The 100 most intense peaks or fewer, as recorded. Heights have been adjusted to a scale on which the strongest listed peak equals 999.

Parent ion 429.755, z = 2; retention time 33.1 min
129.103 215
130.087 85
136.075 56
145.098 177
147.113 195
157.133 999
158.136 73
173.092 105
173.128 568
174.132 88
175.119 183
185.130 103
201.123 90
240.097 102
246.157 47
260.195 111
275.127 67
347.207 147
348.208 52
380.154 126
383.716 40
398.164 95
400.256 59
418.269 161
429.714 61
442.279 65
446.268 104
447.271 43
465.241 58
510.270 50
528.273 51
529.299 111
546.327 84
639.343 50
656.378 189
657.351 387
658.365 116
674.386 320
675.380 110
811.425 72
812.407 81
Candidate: AIQQGTIK (firm)
Theoretical neutral mass: 857.4971 Da
Protein: Retinoid-inducible serine carboxypeptidase (Scpep1, Q920A6)
Residues: 183-190
Organism: Rattus norvegicus
Neutral mass: 857.495 Da
Interpreted peaks: y1-H2O+ = 129.103 | y1-NH3+ = 130.087 | y1+ = 147.113 | a2+ = 157.133 | a2+ isotope = 158.136 | b2+ = 185.130 | y4-NH3++ = 201.123 | y2+ = 260.195 | y4-H2O+ = 400.256 | y4+ = 418.269 | y5-NH3+ = 529.299 | y5+ = 546.327 | y6-H2O+ = 656.378 | y6+ = 674.386

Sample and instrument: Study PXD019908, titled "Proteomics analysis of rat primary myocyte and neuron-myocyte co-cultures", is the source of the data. Organism of origin: Rattus norvegicus. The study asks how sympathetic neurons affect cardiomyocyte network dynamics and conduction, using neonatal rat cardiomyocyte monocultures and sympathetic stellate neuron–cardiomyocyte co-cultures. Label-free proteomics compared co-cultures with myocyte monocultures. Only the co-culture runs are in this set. The sample: material: neonatal cardiomyocyte and sympathetic neuron co-culture cells; treatment: co-culture with sympathetic stellate neurons. enzyme=trypsin. Tandem mass spectra were obtained on Q Exactive.